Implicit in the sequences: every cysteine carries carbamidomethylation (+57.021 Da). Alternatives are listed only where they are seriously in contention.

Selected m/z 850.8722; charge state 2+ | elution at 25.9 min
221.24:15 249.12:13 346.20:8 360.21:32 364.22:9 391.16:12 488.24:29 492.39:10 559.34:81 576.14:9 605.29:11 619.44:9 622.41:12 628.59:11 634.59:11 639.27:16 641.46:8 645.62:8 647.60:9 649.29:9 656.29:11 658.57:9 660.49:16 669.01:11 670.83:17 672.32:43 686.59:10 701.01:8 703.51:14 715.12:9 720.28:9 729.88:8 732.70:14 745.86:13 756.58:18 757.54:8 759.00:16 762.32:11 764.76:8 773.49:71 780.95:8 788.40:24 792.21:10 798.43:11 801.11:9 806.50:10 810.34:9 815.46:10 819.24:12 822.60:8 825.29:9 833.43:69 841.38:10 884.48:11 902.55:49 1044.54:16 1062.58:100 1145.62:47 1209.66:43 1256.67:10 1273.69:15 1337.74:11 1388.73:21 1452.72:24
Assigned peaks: y4 360.21, y5 +Q 488.24, y6 +A 559.34, y7 +I 672.32, y8 +T 773.49, y9 +E 902.55, y10 +C 1062.58, y11 +M[Oxidation] 1209.66, y11²⁺ 605.29, y12 +Q 1337.74, y13 +D 1452.72, b2 +TF 249.12, b3 +D 364.22, b4 +Q 492.39, b5 +M[Oxidation] 639.27, y9-H2O 884.48, y10-H2O 1044.54, b3-H2O 346.20, a2 221.24
Ranking:
* TFDQM[Oxidation]CETIAQGGAR, 99%
Theoretical neutral mass: 1699.7294 Da
Explained intensity: 50%
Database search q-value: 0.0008
Order not fixed by the main ion series: T1-F2, G12-R15

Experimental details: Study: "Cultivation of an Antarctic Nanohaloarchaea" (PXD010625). Experimental condition: run type: fraction series; organism: Candidatus Nanohaloarchaeum antarcticus with Halorubrum lacusprofundi (enrichment co-culture); material: cells (whole cell protein extract); extract: SDS-PAGE gel slice, in-gel trypsin digest; fraction: gel slice 175-315 kDa. enzyme=trypsin. Data acquired on Orbitrap Fusion Lumos. Fragments were measured at unit resolution, so match them within 0.5 m/z.